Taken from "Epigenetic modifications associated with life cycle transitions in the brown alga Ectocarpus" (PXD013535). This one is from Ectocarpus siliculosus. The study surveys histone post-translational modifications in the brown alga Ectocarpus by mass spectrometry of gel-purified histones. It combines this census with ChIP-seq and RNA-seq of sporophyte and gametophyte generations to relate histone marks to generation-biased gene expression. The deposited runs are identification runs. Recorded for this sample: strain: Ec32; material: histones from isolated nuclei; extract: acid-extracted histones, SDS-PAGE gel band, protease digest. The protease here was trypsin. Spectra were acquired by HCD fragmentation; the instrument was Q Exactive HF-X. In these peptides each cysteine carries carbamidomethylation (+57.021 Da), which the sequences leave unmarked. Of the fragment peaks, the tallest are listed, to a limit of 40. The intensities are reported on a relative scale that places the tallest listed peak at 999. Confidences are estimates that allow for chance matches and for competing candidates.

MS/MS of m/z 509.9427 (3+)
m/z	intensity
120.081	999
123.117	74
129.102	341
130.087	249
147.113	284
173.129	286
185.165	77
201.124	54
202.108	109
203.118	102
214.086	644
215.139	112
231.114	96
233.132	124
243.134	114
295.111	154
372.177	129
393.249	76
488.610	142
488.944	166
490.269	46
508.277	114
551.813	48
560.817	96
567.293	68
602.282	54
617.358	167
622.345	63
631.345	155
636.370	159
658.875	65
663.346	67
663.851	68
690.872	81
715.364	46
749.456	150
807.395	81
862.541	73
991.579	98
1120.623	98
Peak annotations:
147.113,y1 +K
393.249,y3 +FV
508.277,y4 +D
636.370,y5 +K
749.456,y6 +L
862.541,y7 +I
991.579,y8 +E
1120.623,y9 +E
560.817,y9^2
617.358,y10^2 +I
690.872,y11^2 +M(+15.99)
295.111,b2 +FM(+15.99)
129.102,y1-H2O
130.087,y1-NH3
490.269,y4-H2O
551.813,y9-H2O^2
658.875,y11-CH4SO^2
231.114,b2-CH4SO
602.282,b5-CH4SO
715.364,b6-CH4SO
488.610,precursor-CH4SO^3
215.139,internal IE-CO
243.134,internal IE
372.177,internal IEE
120.081,Imm-F
488.944,precursor-CH4SO^3+i
Sequences that fit:
1) FM(+15.99)IEEILKDFVK, probability 99%
Monoisotopic mass: 1526.8055 Da; Error: +0.5 ppm; Intensity explained: 68%; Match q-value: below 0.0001; Organism: Ectocarpus siliculosus; Order taken from the database: F10-V11